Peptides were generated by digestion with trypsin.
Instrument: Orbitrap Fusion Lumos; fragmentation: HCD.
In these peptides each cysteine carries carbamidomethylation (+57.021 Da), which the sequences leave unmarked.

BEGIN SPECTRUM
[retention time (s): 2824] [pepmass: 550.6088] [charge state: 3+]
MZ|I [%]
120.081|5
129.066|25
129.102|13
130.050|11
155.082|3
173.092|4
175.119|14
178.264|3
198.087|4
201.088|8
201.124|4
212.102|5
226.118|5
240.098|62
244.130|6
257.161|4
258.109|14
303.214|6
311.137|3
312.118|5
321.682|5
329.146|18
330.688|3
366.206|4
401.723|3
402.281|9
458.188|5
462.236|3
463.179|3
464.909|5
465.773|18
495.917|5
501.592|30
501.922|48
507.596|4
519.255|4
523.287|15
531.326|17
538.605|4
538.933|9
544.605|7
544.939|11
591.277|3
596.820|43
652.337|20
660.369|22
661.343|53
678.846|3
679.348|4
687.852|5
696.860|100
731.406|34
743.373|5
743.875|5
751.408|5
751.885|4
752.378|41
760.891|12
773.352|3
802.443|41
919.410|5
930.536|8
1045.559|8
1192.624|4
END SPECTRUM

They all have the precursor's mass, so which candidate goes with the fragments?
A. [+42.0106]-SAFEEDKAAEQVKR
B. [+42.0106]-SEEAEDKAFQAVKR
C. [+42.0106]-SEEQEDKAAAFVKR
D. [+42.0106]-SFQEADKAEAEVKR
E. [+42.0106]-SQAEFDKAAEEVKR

The answer is E. A count of matched b and y ions gives 6 for A, 5 for B, 5 for C, 15 for D and 24 for E.

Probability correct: 99%
Annotation: 175.119: y1 | 303.214: y2 | 402.281: y3 | 531.326: y4 | 660.369: y5 | 330.688: y5 2+ | 731.406: y6 | 366.206: y6 2+ | 802.443: y7 | 401.723: y7 2+ | 930.536: y8 | 465.773: y8 2+ | 1045.559: y9 | 523.287: y9 2+ | 1192.624: y10 | 596.820: y10 2+ | 661.343: y11 2+ | 696.860: y12 2+ | 464.909: y12 3+ | 760.891: y13 2+ | 507.596: y13 3+ | 130.050: b1 | 258.109: b2 | 329.146: b3 | 458.188: b4 | 919.410: b8 | 257.161: y4-H2O 2+ | 321.682: y5-H2O 2+ | 652.337: y11-H2O 2+ | 687.852: y12-H2O 2+ | 751.885: y13-H2O 2+ | 752.378: y13-NH3 2+ | 240.098: b2-H2O | 311.137: b3-H2O | 312.118: b3-NH3 | 544.605: precursor-H2O 3+ | 544.939: precursor-NH3 3+ | 173.092: internal AE-CO | 201.088: internal AE | 244.130: internal DK | 462.236: internal FDKA | 120.081: F immonium